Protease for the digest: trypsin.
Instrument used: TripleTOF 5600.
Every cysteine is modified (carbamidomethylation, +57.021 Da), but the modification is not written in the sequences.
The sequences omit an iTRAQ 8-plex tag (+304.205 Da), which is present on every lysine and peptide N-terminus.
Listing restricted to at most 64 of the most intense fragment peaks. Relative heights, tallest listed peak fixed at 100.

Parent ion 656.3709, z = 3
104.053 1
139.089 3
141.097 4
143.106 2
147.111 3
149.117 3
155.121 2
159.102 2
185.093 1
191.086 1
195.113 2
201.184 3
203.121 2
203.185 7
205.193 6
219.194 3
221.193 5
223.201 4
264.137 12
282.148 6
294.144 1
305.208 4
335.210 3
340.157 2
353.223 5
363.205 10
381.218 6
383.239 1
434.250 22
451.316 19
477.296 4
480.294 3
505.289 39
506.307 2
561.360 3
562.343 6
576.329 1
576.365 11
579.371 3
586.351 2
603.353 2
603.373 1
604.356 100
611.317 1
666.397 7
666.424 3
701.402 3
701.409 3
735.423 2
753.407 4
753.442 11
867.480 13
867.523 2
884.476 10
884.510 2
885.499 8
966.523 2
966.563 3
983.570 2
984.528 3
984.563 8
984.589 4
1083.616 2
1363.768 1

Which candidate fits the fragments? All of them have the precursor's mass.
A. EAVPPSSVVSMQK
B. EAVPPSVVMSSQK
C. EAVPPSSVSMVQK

It is B, EAVPPSVVMSSQK. b and y ions that find a matching peak: 8 for A, 13 for B and 8 for C.

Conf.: 0.99
Identified fragments:
mz,ion
104.053,immonium M
185.093,PS internal
195.113,PP internal
305.208,tag ion
434.250,b1
451.316,y1
477.296,a2
505.289,b2
561.360,y2-H2O
562.343,y2-NH3
576.329,y8-H2O^2
576.365,a3
579.371,y2
586.351,b3-H2O
604.356,b3
611.317,PPSVVM internal
666.397,y3
701.409,b4
735.423,y4-H2O
753.442,y4
867.480,b6-H2O
884.476,y5
885.499,b6
966.523,y6-NH3
966.563,b7-H2O
984.563,b7
1083.616,b8
1363.768,y10